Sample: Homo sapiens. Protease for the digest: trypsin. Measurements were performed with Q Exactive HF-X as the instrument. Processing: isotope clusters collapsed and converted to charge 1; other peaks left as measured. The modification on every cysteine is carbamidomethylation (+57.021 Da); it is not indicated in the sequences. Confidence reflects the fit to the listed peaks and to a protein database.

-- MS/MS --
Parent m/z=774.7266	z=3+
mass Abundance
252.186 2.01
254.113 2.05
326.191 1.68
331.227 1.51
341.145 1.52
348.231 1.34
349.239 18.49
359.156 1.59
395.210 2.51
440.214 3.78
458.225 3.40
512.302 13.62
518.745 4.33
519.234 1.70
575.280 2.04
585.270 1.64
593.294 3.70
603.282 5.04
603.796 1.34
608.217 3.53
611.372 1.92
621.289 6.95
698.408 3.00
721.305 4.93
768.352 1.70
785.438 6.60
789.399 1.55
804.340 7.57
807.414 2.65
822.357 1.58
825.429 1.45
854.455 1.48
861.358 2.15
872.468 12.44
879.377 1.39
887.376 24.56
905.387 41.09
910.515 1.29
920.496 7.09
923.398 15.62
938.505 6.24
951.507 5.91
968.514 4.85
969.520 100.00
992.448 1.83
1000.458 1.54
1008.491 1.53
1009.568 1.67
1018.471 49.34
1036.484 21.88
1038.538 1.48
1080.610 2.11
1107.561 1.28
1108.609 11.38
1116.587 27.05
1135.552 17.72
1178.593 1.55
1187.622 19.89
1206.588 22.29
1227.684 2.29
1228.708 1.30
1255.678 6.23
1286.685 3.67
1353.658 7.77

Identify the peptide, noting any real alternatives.
  R[Label:13C(6)]YS[Phospho]DLTTLVAFPSSSVYPTK[Label:2H(4)] (confidence 99%)

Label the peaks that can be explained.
{"y2+": 252.186, "y3+": 349.239, "y4+": 512.302, "y5+": 611.372, "y6+": 698.408, "y7+": 785.438, "y8+": 872.468, "y9+": 969.520, "y10+": 1116.587, "y11+": 1187.622, "y12+": 1286.685, "b2+": 326.191, "b4+": 608.217, "b5+": 721.305, "b6+": 822.357, "b7+": 923.398, "b8+": 1036.484, "b8++": 518.745, "b9+": 1135.552, "b10+": 1206.588, "b10++": 603.796, "b11+": 1353.658, "y3-H2O+": 331.227, "y8-H2O+": 854.455, "y9-H2O+": 951.507, "b3-H3PO4+": 395.210, "b6-H2O+": 804.340, "b7-H2O+": 905.387, "b8-H3PO4+": 938.505, "b8-H2O+": 1018.471, "b10-H3PO4+": 1108.609, "b11-H3PO4+": 1255.678, "b15-H3PO4++": 807.414, "a8+": 1008.491, "a9+": 1107.561, "a10+": 1178.593, "PSSS internal": 359.156, "PSSSV internal": 458.225, "PSSSVY internal": 621.289}

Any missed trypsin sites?
It has none.

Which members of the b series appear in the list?
b2, b4, b5, b6, b7, b8, b9, b10 and b11.

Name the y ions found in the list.
y2, y3, y4, y5, y6, y7, y8, y9, y10, y11 and y12.

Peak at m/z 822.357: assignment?
m/z 822.357 corresponds to b6+, i.e. the first 6 residues (RYSDLT), charge 1+.